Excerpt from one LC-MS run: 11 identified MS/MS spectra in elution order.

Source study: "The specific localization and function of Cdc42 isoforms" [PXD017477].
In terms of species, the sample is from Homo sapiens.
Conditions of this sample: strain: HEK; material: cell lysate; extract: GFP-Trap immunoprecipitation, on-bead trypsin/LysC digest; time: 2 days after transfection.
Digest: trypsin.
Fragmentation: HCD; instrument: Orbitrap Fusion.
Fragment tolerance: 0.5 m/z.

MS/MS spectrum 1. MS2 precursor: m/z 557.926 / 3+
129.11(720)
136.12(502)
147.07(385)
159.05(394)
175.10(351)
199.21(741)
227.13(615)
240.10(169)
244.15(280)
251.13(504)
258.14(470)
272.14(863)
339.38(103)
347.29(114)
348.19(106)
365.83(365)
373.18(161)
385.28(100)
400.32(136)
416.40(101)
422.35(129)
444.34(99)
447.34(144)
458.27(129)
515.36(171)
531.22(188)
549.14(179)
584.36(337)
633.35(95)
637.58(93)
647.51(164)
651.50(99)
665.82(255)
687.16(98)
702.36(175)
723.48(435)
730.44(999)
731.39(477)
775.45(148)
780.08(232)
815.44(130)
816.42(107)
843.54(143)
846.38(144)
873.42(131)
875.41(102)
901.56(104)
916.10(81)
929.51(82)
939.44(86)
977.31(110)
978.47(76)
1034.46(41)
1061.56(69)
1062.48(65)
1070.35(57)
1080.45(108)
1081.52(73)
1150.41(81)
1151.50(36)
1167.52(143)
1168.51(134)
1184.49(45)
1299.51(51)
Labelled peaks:
- 147.07: y1
- 647.51: y5
- 977.31: y8
- 1080.45: y9
- 1167.52: y10
- 584.36: y10²⁺
- 665.82: y11²⁺
- 444.34: y11³⁺
- 723.48: y12²⁺
- 780.08: y13²⁺
- 227.13: b2
- 129.11: y1-H2O
- 258.14: y2-NH3
- 873.42: y7-NH3
- 1150.41: y10-NH3
- 199.21: a2
- 136.12: Imm-Y
- 978.47: y8 iso1
- 1081.52: y9 iso1
- 1151.50: y10-NH3 iso1
Peptide call: ILDYSCSQDRDTQK
Match probability: 0.90
Close rivals: none in contention

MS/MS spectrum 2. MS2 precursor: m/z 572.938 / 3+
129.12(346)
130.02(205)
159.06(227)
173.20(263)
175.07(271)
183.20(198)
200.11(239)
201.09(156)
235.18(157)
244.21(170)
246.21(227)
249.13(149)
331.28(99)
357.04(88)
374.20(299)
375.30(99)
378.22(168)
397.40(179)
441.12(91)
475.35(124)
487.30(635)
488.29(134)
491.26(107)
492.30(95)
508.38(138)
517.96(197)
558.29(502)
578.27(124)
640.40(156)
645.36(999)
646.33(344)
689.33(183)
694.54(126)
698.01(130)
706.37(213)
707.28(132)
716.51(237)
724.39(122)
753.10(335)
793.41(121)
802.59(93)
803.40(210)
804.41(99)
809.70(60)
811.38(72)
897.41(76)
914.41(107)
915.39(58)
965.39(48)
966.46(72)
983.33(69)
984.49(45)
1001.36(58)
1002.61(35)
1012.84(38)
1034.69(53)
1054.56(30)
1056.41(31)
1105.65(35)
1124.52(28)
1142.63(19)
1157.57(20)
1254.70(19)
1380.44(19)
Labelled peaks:
- 175.07: y1
- 246.21: y2
- 374.20: y3
- 487.30: y4
- 244.21: y4²⁺
- 558.29: y5
- 645.36: y6
- 716.51: y7
- 803.40: y8
- 508.38: b4
- 724.39: b6
- 811.38: b7
- 914.41: b8
- 1001.36: b9
- 249.13: b2-NH3
- 378.22: b3-NH3
- 491.26: b4-NH3
- 578.27: b5-NH3
- 706.37: b6-H2O
- 793.41: b7-H2O
- 897.41: b8-NH3
- 983.33: b9-H2O
- 1054.56: b10-H2O
- 375.30: y3 iso1
- 488.29: y4 iso1
- 646.33: y6 iso1
- 804.41: y8 iso1
- 915.39: b8 iso1
- 984.49: b9-H2O iso1
Peptide call: QHELSESCSASALQAR
Match probability: 0.90
Close rivals: none in contention

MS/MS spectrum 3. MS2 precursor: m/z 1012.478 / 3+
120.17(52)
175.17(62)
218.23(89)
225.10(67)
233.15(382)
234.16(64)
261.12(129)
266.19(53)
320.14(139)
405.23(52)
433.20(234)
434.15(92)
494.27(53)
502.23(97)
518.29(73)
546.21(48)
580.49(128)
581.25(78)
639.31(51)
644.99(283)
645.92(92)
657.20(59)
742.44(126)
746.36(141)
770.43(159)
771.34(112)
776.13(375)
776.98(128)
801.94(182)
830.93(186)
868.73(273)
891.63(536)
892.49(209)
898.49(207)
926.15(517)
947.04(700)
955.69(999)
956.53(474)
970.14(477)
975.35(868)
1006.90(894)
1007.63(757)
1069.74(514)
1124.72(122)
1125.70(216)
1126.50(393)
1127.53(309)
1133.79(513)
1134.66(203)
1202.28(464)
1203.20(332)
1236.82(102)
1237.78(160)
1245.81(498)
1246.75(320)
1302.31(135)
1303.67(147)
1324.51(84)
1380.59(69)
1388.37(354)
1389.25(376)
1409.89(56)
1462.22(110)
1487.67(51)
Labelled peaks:
- 218.23: y2
- 746.36: y6
- 580.49: y9²⁺
- 644.99: y10²⁺
- 891.63: y15²⁺
- 955.69: y16²⁺
- 1069.74: y18²⁺
- 1133.79: y19²⁺
- 1202.28: y20²⁺
- 801.94: y20³⁺
- 1245.81: y21²⁺
- 830.93: y21³⁺
- 1302.31: y22²⁺
- 868.73: y22³⁺
- 1388.37: y24²⁺
- 926.15: y24³⁺
- 261.12: b2
- 433.20: b4
- 546.21: b5
- 770.43: b7
- 898.49: b8
- 1126.50: b10
- 1409.89: b24²⁺
- 1124.72: y19-H2O²⁺
- 233.15: a2
- 405.23: a4
- 518.29: a5
- 742.44: a7
- 1006.90: p-H2O³⁺
- 120.17: Imm-F
- 434.15: b4 iso1
- 1127.53: b10 iso1
Peptide call: IFGDLSHQLDQPGHSDEQRERENEAK
Match probability: 0.90
Close rivals: none in contention
Monoisotopic mass: 3034.4129 Da; Bond coverage: 12 of 25

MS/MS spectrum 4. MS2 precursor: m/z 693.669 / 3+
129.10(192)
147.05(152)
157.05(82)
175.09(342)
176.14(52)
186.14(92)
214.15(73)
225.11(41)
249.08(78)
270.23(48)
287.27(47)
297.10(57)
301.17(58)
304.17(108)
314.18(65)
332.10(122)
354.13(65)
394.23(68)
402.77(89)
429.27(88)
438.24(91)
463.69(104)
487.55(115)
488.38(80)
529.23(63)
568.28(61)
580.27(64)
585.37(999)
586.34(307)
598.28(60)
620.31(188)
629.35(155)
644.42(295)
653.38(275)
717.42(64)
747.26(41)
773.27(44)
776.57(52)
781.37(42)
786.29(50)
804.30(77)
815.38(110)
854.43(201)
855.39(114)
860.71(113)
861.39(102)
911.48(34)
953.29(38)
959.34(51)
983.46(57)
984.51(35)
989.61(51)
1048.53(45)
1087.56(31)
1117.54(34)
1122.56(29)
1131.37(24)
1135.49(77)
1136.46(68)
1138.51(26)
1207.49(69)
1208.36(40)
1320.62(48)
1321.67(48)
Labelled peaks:
- 585.37: y5
- 854.43: y8
- 983.46: y9
- 1320.62: y12
- 717.42: y13²⁺
- 781.37: y14²⁺
- 860.71: y16²⁺
- 270.23: y2-H2O
- 214.15: b3-H2O
- 429.27: b5-H2O
- 629.35: b7-NH3
- 147.05: a2
- 332.10: a4
- 157.05: b2-H2O or y1-H2O
- 175.09: y1 or b2
- 586.34: y5 iso1
- 984.51: y9 iso1
- 1321.67: y12 iso1
Peptide call: SSGQSAQLLSHEPGDPPCLR
Match probability: 0.90
Close rivals: none in contention

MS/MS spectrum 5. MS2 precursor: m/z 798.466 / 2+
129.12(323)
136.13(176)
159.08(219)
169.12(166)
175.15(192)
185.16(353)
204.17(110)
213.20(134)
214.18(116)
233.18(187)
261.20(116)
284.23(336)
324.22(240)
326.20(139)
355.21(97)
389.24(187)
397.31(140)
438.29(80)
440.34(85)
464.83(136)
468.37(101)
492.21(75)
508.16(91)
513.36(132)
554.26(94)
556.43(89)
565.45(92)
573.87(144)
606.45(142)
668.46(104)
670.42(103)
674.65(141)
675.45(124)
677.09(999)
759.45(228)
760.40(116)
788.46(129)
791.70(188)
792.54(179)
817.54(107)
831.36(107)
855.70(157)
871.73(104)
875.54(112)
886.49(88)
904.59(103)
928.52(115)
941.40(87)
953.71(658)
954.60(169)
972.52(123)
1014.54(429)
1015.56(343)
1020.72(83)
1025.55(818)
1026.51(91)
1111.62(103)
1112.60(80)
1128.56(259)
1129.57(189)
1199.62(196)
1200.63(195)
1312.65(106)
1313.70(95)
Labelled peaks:
- 788.46: y6
- 1014.54: y8
- 1128.56: y9
- 1199.62: y10
- 1312.65: y11
- 185.16: b2
- 284.23: b3
- 397.31: b4
- 468.37: b5
- 129.12: y1-H2O
- 440.34: a5
- 554.26: a6
- 159.08: Imm-W
- 1015.56: y8 iso1
- 1129.57: y9 iso1
- 1313.70: y11 iso1
Peptide call: ALVLANPEVSLWRK
Match probability: 0.90
Close rivals: none in contention
Monoisotopic mass: 1594.9195 Da; Bond coverage: 6 of 13

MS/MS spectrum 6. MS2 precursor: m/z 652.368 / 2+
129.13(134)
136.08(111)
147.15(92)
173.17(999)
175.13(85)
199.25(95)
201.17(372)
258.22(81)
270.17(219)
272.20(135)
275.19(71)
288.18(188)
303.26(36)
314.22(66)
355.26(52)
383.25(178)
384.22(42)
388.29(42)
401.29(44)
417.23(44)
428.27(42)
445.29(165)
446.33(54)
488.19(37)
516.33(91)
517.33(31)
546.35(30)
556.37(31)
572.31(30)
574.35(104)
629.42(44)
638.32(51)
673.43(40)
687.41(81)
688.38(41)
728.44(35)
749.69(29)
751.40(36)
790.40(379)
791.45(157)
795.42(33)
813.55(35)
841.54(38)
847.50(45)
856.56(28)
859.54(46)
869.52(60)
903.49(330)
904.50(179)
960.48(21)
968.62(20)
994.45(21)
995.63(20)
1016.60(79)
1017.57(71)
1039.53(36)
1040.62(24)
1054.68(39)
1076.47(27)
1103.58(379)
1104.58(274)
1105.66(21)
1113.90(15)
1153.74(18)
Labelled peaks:
- 147.15: y1
- 275.19: y2
- 388.29: y3
- 445.29: y4
- 574.35: y5
- 687.41: y6
- 790.40: y7
- 903.49: y8
- 1016.60: y9
- 1103.58: y10
- 201.17: b2
- 288.18: b3
- 401.29: b4
- 859.54: b8
- 129.13: y1-H2O
- 258.22: y2-NH3
- 428.27: y4-NH3
- 556.37: y5-H2O
- 270.17: b3-H2O
- 383.25: b4-H2O
- 841.54: b8-H2O
- 173.17: a2
- 446.33: y4 iso1
- 688.38: y6 iso1
- 791.45: y7 iso1
- 904.50: y8 iso1
- 1104.58: y10 iso1
Peptide call: SISLLCLEGLQK
Match probability: 0.90
Close rivals: none in contention

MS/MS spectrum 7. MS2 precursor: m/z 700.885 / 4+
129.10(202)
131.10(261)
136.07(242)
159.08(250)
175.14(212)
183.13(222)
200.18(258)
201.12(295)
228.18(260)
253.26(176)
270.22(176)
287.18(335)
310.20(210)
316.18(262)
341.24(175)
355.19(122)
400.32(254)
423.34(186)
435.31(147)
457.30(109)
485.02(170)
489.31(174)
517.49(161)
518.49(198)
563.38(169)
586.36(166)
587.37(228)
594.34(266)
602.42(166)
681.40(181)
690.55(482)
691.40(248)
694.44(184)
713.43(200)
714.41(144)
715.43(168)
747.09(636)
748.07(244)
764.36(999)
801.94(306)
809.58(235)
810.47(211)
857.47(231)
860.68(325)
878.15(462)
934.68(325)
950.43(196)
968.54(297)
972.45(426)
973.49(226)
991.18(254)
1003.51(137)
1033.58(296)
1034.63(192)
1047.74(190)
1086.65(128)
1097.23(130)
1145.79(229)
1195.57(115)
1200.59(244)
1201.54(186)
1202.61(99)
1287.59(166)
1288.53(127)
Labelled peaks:
- 457.30: y3
- 1033.58: y8
- 517.49: y8²⁺
- 690.55: y11²⁺
- 747.09: y12²⁺
- 860.68: y14²⁺
- 270.22: b2
- 594.34: b5
- 681.40: b6
- 341.24: b6²⁺
- 968.54: b9
- 485.02: b9²⁺
- 1195.57: b11
- 129.10: y1-H2O
- 950.43: b9-H2O
- 972.45: b18-H2O²⁺
- 136.07: Imm-Y
- 1034.63: y8 iso1
Peptide call: IRPLNSEGTLNLLNCEPPRLIYFK
Match probability: 0.90
Close rivals: none in contention

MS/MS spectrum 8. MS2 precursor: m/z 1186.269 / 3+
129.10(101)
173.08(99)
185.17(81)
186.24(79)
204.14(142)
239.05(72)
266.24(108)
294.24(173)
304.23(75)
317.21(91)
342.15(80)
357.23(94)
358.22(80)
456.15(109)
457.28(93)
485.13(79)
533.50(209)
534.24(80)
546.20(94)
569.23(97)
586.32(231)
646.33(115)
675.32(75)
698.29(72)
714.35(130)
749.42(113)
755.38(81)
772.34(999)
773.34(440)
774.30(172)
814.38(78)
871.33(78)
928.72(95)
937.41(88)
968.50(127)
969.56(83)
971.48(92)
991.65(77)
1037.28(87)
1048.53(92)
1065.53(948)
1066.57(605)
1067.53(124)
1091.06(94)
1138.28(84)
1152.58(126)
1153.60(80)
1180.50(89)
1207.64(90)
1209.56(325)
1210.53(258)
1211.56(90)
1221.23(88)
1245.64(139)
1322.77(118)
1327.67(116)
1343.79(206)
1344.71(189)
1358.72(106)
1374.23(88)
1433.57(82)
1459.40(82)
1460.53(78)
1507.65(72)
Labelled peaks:
- 204.14: y2
- 317.21: y3
- 546.20: y5
- 675.32: y6
- 772.34: y7
- 968.50: y9
- 1065.53: y10
- 533.50: y10²⁺
- 1152.58: y11
- 1209.56: y12
- 1322.77: y13
- 1507.65: y15
- 971.48: y28³⁺
- 304.23: b3
- 646.33: b6
- 1245.64: b11
- 1358.72: b12
- 1343.79: b26²⁺
- 129.10: y1-H2O
- 755.38: y7-NH3
- 1048.53: y10-NH3
- 1091.06: y22-H2O²⁺
- 1221.23: y24-H2O²⁺
- 173.08: a2
- 1180.50: p-H2O³⁺
- 773.34: y7 iso1
- 969.56: y9 iso1
- 1066.57: y10 iso1
- 1153.60: y11 iso1
- 1210.53: y12 iso1
Peptide call: SICVDQNKPLFITAGLDSFGQIGSPPVPENDIGK
Match probability: 0.90
Close rivals: none in contention

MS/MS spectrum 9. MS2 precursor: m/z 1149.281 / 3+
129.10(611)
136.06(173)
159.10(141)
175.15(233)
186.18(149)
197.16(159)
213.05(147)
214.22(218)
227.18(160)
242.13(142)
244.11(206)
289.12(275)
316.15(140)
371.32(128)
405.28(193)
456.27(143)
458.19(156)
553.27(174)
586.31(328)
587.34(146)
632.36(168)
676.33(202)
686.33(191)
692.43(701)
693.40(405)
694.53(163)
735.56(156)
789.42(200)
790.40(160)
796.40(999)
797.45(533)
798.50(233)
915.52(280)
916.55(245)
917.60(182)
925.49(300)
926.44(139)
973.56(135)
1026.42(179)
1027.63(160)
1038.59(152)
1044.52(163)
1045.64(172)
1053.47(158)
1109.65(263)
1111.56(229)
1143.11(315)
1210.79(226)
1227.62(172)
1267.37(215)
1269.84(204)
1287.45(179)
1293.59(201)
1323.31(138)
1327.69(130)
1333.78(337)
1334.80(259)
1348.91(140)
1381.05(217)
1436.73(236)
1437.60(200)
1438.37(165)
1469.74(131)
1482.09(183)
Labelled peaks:
- 405.28: y4
- 632.36: y6
- 1333.78: y12
- 1436.73: y13
- 1053.47: y19²⁺
- 1267.37: y24²⁺
- 1381.05: y26²⁺
- 1482.09: y28²⁺
- 242.13: b2
- 371.32: b3
- 186.18: b3²⁺
- 686.33: b6
- 586.31: b11²⁺
- 1227.62: b12
- 1469.74: b14
- 735.56: b14²⁺
- 1269.84: b24²⁺
- 129.10: y1-H2O
- 244.11: y2-NH3
- 553.27: b5-H2O
- 214.22: a2
- 1143.11: p-H2O³⁺
- 136.06: Imm-Y
- 1334.80: y12 iso1
- 1437.60: y13 iso1
Peptide call: KLELSDNIISGGLEVLAEKCPNLTYLNLSGNK
Match probability: 0.90
Close rivals: none in contention

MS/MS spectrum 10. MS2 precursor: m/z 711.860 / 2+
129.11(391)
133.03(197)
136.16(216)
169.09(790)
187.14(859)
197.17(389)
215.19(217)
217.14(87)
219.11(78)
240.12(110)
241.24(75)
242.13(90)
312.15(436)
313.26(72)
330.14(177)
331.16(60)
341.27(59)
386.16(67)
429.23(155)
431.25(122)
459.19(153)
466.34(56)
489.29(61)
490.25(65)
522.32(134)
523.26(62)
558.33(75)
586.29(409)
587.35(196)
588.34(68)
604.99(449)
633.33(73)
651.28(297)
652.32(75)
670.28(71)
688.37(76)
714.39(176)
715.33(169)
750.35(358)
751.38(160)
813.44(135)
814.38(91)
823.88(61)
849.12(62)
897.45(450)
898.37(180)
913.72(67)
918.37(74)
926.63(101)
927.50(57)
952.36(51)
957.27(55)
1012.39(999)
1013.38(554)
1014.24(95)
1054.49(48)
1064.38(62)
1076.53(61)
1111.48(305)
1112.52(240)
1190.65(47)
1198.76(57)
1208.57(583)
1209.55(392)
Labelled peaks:
- 522.32: y4
- 651.28: y5
- 750.35: y6
- 897.45: y7
- 1012.39: y8
- 1111.48: y9
- 1208.57: y10
- 604.99: y10²⁺
- 215.19: b2
- 312.15: b3
- 633.33: y5-H2O
- 1190.65: y10-H2O
- 197.17: b2-H2O
- 187.14: a2
- 523.26: y4 iso1
- 652.32: y5 iso1
- 751.38: y6 iso1
- 898.37: y7 iso1
- 1013.38: y8 iso1
- 1112.52: y9 iso1
- 1209.55: y10 iso1
Peptide call: TLPVDFVECLMR
Match probability: 0.90
Close rivals: none in contention

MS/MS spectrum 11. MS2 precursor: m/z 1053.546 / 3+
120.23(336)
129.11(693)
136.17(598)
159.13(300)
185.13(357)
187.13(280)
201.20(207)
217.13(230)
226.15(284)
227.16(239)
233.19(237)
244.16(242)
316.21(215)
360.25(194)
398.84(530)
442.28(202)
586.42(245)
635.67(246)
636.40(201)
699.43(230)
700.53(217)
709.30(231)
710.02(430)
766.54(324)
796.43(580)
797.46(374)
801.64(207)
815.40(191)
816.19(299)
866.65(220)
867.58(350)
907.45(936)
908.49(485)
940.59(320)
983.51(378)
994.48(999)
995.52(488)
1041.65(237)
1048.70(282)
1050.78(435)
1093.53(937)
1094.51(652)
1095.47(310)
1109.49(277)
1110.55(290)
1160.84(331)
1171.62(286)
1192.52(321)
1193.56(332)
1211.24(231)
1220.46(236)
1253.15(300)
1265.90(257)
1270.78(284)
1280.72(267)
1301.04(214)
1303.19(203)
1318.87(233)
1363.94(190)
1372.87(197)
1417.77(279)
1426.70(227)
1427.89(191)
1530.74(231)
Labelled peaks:
- 360.25: y3
- 636.40: y5
- 907.45: y8
- 994.48: y9
- 1093.53: y10
- 1192.52: y11
- 1426.70: y13
- 1171.62: b10
- 586.42: b10²⁺
- 1270.78: b11
- 1417.77: b12
- 709.30: b12²⁺
- 1530.74: b13
- 940.59: b16²⁺
- 129.11: y1-H2O
- 1253.15: b23-H2O²⁺
- 815.40: b14²⁺ or y15²⁺
- 120.23: Imm-F
- 136.17: Imm-Y
- 908.49: y8 iso1
- 995.52: y9 iso1
- 1094.51: y10 iso1
- 1427.89: y13 iso1
Peptide call: LRPLSYPQTDVFLVCFSVVSPSSFENVK
Match probability: 0.90
Close rivals: none in contention